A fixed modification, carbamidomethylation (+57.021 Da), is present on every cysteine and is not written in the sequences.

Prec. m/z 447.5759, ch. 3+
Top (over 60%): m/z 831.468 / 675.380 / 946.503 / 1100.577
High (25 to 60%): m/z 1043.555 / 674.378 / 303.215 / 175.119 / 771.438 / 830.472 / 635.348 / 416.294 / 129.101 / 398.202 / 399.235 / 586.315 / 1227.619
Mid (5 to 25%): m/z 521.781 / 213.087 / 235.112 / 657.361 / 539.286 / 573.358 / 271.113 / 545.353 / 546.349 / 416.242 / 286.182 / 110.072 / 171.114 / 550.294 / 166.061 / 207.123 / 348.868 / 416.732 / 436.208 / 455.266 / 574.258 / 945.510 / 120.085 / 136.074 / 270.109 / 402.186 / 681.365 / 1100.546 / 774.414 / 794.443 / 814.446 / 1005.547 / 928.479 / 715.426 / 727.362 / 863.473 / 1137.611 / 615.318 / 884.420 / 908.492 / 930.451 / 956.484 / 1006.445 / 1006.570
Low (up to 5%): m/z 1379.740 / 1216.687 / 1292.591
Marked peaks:
175.119,y1
303.215,y2
416.294,y3
674.378,y5
830.472,y7
945.510,y8
521.781,y9^2
550.294,y10^2
1227.619,y12
171.114,b2
286.182,y2-17
657.361,y5-17
928.479,y8-17
270.109,int. GPD
Top hit: LGAGPDGVEEIKR (prob. 99%)
Modifications: none | Error: -2.8 ppm | Matched intensity: 26% | Cleavages seen: 10 of 12 | Order taken from the database: G7-V8

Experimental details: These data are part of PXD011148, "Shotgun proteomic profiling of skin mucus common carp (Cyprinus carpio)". Sample from Cyprinus carpio. Conditions of this sample: material: skin mucus; treatment: Ichthyophthirius multifiliis exposure by cohabitation; time: 1 day post-exposure; group: exposed 1 day. Digested with trypsin. Measured on TripleTOF 5600.